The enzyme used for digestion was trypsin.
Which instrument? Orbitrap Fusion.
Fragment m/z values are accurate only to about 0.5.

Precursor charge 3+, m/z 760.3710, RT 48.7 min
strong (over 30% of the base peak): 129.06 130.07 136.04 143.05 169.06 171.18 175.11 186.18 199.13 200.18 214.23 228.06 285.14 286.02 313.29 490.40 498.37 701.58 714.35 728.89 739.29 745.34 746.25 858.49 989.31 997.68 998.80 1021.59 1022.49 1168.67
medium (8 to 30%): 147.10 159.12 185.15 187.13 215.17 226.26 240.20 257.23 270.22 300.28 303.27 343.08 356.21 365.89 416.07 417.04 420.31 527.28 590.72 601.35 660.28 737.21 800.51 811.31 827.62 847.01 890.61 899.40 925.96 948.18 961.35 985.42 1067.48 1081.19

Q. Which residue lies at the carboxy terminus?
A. Arginine [R].

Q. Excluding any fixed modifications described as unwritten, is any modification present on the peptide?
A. Nope.

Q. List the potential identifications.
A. AAAAGGTSAMAGGHFYLGGGTAVQR
Estimated confidence: confident

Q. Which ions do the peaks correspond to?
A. 214.23 -> b3; 143.05 -> b2; 745.34 -> y8; 1168.67 -> y11; 285.14 -> b4; 175.11 -> y1; 858.49 -> y9; 1021.59 -> y10; 136.04 -> imm(Y); 186.18 -> a3; 989.31 -> b23++; 899.40 -> b12-H2O; 847.01 -> y17++; 890.61 -> y18++; 303.27 -> y2; 811.31 -> y16++

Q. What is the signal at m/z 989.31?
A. The m/z 989.31 peak is b23++, meaning the first 23 residues (AAAAGGTSAMAGGHFYLGGGTAV), charge 2+.